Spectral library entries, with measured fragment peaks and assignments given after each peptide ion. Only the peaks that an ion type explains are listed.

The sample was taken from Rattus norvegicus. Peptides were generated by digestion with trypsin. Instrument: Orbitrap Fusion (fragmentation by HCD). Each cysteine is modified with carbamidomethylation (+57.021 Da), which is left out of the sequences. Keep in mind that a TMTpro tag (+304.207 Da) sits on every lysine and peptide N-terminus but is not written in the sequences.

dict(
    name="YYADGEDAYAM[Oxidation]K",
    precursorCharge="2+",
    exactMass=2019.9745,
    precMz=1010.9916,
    moz=np.array([136.076, 302.097, 305.214, 350.135, 373.135, 440.282, 451.319, 468.277, 534.357, 598.355, 603.346, 605.394, 631.341, 669.392, 674.381, 702.378, 768.457, 817.405, 832.454, 839.493, 874.425, 903.494, 954.519, 975.474, 978.996, 1003.468, 1083.562, 1118.495, 1140.586, 1161.531, 1189.533, 1255.609, 1324.601, 1326.645, 1352.596, 1423.630, 1489.706, 1506.668]),
    h=np.array([10, 4, 60, 3, 6, 60, 64, 100, 63, 11, 17, 45, 48, 10, 7, 25, 18, 67, 4, 29, 10, 5, 12, 4, 6, 15, 3, 43, 16, 3, 22, 4, 11, 5, 15, 12, 4, 4]),
    ann=["Imm-Y", "int(DGE)", "cleaved tag", "int(YAD)", "int(ADGE)", "a1", "y1", "b1", "y2-CH4SO", "y2", "a2", "y3-CH4SO", "b2", "y3", "a3", "b3", "y4-CH4SO", "b4", "y4", "y5-CH4SO", "b5", "y5", "y6-CH4SO", "a6", "prec-CH4SO++", "b6", "y7-CH4SO", "b7", "y8-CH4SO", "a8", "b8", "y9-CH4SO", "a9", "y10-CH4SO", "b9", "b10", "y11-CH4SO", "b11-CH4SO"]
)
Confidence in the match: 0.99

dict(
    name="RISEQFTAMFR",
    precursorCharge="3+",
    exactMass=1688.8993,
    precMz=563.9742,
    moz=np.array([120.081, 158.093, 175.119, 231.162, 251.121, 279.116, 305.161, 305.215, 322.188, 395.741, 436.202, 453.227, 459.771, 524.266, 533.305, 557.374, 574.824, 583.828, 619.347, 625.313, 644.406, 684.868, 772.382, 773.448, 883.411, 900.441, 1029.482, 1116.513, 1229.598]),
    h=np.array([100, 30, 93, 10, 17, 8, 36, 17, 12, 16, 13, 16, 10, 40, 13, 19, 18, 24, 27, 34, 15, 10, 40, 14, 14, 25, 15, 27, 28]),
    ann=["Imm-F", "y1-NH3", "y1", "b1++", "int(MF-CO)", "int(MF)", "y2-NH3", "cleaved tag", "y2", "b4++", "y3-NH3", "y3", "b5++", "y4", "b6++", "b2-NH3", "b7-H2O++", "b7++", "b8++", "y5", "b3-NH3", "b9++", "y6", "b4-NH3", "y7-NH3", "y7", "y8", "y9", "y10"]
)
Confidence in the match: 0.99

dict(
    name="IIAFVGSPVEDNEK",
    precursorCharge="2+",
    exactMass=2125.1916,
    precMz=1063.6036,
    moz=np.array([120.081, 169.134, 197.128, 305.214, 326.171, 332.196, 390.303, 418.298, 441.198, 451.320, 503.388, 531.382, 555.240, 562.353, 574.424, 580.362, 602.419, 677.378, 684.283, 694.405, 721.493, 749.488, 791.423, 809.432, 820.561, 848.556, 905.578, 920.462, 938.475, 964.612, 974.596, 992.608, 1116.578, 1117.571, 1134.595, 1221.627, 1261.629, 1278.650, 1377.717, 1524.785, 1595.818]),
    h=np.array([3, 3, 2, 37, 2, 2, 53, 100, 3, 27, 6, 48, 2, 4, 4, 9, 58, 2, 3, 24, 12, 33, 1, 8, 3, 17, 7, 2, 7, 3, 2, 5, 2, 2, 14, 2, 2, 8, 4, 2, 1]),
    ann=["Imm-F", "int(PV-CO)", "int(PV)", "cleaved tag", "int(PVE)", "int(IAF)", "a1", "b1", "int(PVED)", "y1", "a2", "b2", "int(PVEDN)", "y2-H2O", "a3", "y2", "b3", "y3-NH3", "int(PVEDNE)", "y3", "a4", "b4", "y4-H2O", "y4", "a5", "b5", "b6", "y5-H2O", "y5", "a7", "b7-H2O", "b7", "y7-H2O", "y7-NH3", "y7", "y8", "y9-NH3", "y9", "y10", "y11", "y12"]
)
Confidence in the match: 0.99

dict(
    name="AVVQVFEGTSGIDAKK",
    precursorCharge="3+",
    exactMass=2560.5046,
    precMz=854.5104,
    moz=np.array([120.081, 228.134, 247.144, 277.118, 305.215, 327.203, 348.257, 376.252, 447.325, 451.320, 475.320, 477.834, 504.348, 535.349, 546.396, 574.389, 674.452, 702.448, 742.954, 773.524, 801.516, 883.624, 948.584, 954.659, 1069.686, 1077.627, 1134.655, 1239.796, 1484.900]),
    h=np.array([21, 11, 5, 9, 38, 10, 23, 96, 16, 61, 100, 18, 5, 5, 8, 67, 11, 96, 6, 6, 44, 9, 9, 16, 14, 9, 6, 8, 7]),
    ann=["Imm-F", "int(VQ)", "int(VF)", "int(FE)", "cleaved tag", "int(VVQ)", "a1", "b1", "a2", "y1", "b2", "y3++", "int(AK)", "y4++", "a3", "b3", "a4", "b4", "y9++", "a5", "b5", "y2", "b6", "y3", "y4", "b7", "b8", "y6", "y9"]
)
Confidence in the match: 0.99

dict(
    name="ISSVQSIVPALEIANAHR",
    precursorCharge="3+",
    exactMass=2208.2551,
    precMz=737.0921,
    moz=np.array([141.102, 169.097, 173.128, 175.119, 197.128, 198.087, 201.123, 216.098, 228.134, 243.134, 282.181, 295.151, 305.214, 383.215, 390.303, 411.223, 418.298, 480.231, 487.320, 497.258, 505.330, 546.301, 568.295, 574.352, 592.362, 663.437, 673.420, 681.379, 691.431, 810.422, 819.489, 878.527, 888.510, 906.521, 923.505, 991.610, 994.542, 1001.596, 1019.605, 1074.569, 1091.595, 1118.674, 1190.662]),
    h=np.array([22, 35, 8, 27, 5, 45, 8, 11, 6, 8, 12, 5, 9, 9, 9, 20, 34, 6, 9, 12, 21, 6, 27, 49, 72, 15, 18, 33, 87, 26, 28, 7, 79, 33, 22, 5, 13, 8, 10, 9, 100, 6, 10]),
    ann=["int(PA-CO)", "int(PA)", "int(SI-CO)", "y1", "int(VP)", "int(QS-H2O)", "int(SI)", "int(QS)", "int(VQ)", "int(LE)", "int(PAL)", "y2-NH3", "cleaved tag", "y3", "a1", "int(PALE)", "b1", "y4-NH3", "b2-H2O", "y4", "b2", "y10++", "y5", "b3-H2O", "b3", "a4", "b4-H2O", "y6", "b4", "y7", "b5", "a6", "b6-H2O", "b6", "y8", "a7", "y9", "b7-H2O", "b7", "y10-NH3", "y10", "b8", "y11"]
)
Confidence in the match: 0.99